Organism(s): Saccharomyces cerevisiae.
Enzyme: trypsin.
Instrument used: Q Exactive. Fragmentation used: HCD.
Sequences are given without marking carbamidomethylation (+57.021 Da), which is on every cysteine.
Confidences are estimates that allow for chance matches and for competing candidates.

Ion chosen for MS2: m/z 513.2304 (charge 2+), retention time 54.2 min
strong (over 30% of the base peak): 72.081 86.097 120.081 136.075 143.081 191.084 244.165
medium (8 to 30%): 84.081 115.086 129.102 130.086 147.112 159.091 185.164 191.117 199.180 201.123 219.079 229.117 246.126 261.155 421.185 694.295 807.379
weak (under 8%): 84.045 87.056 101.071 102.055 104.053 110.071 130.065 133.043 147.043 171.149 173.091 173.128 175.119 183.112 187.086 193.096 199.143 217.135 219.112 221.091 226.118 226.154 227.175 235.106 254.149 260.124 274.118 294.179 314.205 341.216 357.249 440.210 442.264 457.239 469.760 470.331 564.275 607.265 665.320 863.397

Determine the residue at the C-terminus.
The residue is lysine (K).

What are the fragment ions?
147.112 [y1 +K], 261.155 [y2 +N], 421.185 [y3 +C], 607.265 [y4 +W], 694.295 [y5 +S], 807.379 [y6 +I], 219.079 [b2 +SM], 129.102 [y1-H2O], 130.086 [y1-NH3], 191.084 [a2], 84.081 [immonium K-NH3], 86.097 [immonium L/I], 87.056 [immonium N], 104.053 [immonium M], 133.043 [immonium C(cam)], 159.091 [immonium W]

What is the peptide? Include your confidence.
SMISWCNK
Confidence: 99%

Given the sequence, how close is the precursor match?
We calculate m/z 513.2308, so the error is -0.8 ppm.

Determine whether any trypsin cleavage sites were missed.
None were missed.

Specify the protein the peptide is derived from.
Enhancer of mRNA-decapping protein 3 (EDC3, P39998), residues 448 to 455.